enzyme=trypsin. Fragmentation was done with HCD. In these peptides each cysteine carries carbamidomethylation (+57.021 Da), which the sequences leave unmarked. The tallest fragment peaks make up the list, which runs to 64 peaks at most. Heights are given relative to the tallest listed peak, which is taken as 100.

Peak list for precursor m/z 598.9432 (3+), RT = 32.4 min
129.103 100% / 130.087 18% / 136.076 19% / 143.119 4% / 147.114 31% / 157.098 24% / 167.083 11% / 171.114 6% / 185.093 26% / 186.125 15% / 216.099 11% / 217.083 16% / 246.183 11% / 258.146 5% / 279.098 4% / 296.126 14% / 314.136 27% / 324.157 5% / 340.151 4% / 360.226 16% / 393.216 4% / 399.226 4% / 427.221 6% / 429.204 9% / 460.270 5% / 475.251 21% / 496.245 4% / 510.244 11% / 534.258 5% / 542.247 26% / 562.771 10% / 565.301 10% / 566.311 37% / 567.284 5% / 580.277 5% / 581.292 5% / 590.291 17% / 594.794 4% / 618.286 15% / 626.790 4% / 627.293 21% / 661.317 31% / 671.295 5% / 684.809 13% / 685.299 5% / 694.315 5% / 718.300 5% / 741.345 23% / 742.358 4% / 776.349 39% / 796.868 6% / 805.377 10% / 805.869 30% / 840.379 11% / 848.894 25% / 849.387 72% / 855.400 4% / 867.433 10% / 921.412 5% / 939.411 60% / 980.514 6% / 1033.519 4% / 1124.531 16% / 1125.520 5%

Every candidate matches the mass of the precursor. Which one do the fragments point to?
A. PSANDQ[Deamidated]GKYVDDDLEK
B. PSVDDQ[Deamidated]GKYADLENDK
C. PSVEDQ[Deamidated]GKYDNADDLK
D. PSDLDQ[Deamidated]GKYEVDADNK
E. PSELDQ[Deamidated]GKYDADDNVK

Best fit: E
Matched b and y ions by option: 6 for A, 4 for B, 4 for C, 5 for D and 22 for E.

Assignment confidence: very strong
Ion assignments:
y1: 147.114
y2: 246.183
y3: 360.226
y4: 475.251
y6: 661.317
y7: 776.349
y8: 939.411
y9 2+: 534.258
y10: 1124.531
y10 2+: 562.771
y11 2+: 627.293
y12 2+: 684.809
y13 2+: 741.345
y14 2+: 805.869
y15 2+: 849.387
b2: 185.093
b3: 314.136
b4: 427.221
b5: 542.247
b6: 671.295
b9 2+: 510.244
b13 2+: 718.300
y1-H2O: 129.103
y1-NH3: 130.087
y8-H2O: 921.412
y11-H2O 2+: 618.286
y14-H2O 2+: 796.868
y15-H2O 2+: 840.379
b2-H2O: 167.083
b3-H2O: 296.126
a2: 157.098
a4: 399.226
int GK: 186.125
int SE: 217.083
int YD: 279.098
imm(Y): 136.076